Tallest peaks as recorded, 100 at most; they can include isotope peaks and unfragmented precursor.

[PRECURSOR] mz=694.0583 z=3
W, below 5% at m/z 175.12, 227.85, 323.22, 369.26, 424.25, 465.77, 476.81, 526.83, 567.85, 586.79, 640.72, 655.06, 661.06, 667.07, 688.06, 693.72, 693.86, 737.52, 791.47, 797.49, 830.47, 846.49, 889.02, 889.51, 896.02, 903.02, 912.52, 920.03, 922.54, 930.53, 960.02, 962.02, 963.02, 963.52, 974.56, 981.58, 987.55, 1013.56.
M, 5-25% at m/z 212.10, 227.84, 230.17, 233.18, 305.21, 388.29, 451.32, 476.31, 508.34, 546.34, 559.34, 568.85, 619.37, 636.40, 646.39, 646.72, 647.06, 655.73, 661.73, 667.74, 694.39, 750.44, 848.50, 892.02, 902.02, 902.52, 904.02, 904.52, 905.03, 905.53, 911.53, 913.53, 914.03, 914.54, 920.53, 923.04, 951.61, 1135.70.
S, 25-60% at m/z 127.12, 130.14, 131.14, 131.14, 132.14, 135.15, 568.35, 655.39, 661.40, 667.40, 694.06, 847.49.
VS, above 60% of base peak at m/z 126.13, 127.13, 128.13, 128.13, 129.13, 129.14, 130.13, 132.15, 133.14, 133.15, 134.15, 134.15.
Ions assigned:
y1: 451.32
y2: 508.34
y3: 636.40
y4: 750.44
y5: 847.49
y5++: 424.25
b1: 737.52
b1++: 369.26
b3: 951.61
b3++: 476.31
b4++: 526.83
y3-NH3: 619.37
y5-NH3: 830.47
y6-H3PO4: 930.53
y6-H3PO4++: 465.77
b5-H3PO4: 1135.70
b5-H3PO4++: 568.35
precursor-H3PO4+++: 661.40
precursor-H2O+++: 688.06
precursor+++: 694.06
int. PN: 212.10
whole tag: 305.21
tag reporter: 126.13
tag reporter: 127.12
tag reporter: 127.13
tag reporter: 128.13
tag reporter: 128.13
tag reporter: 129.13
tag reporter: 129.14
tag reporter: 130.13
tag reporter: 130.14
tag reporter: 131.14
tag reporter: 131.14
tag reporter: 132.14
tag reporter: 132.15
tag reporter: 133.14
tag reporter: 133.15
tag reporter: 134.15
tag reporter: 134.15
tag reporter: 135.15
b3++ M+1: 476.81
b5-H3PO4++ M+1: 568.85
precursor-H3PO4+++ M+1: 661.73
precursor+++ M+1: 694.39
y5 M+1: 848.50
Candidate sequences:
1. (tmtpro)-K(tmtpro)VDTT(ph)PNQGK(tmtpro), probability 0.99
Chemical formula: C69[13C]21H154N17[15N]6O29P
Mass error: -0.8 ppm
Share of listed intensity explained: 81%
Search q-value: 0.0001
Protein: Ribosome-binding protein 1 (RRBP1, Q9P2E9)
Measured neutral mass: 2079.153 Da
Stretches of unproven order: V2-D3

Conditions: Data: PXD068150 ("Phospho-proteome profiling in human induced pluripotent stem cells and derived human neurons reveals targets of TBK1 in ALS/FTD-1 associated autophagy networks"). The specimen is from Homo sapiens. The sample: method: TMTpro 18-plex, Orbitrap HCD MS2. Digestion protease: trypsin. Fragmentation: HCD.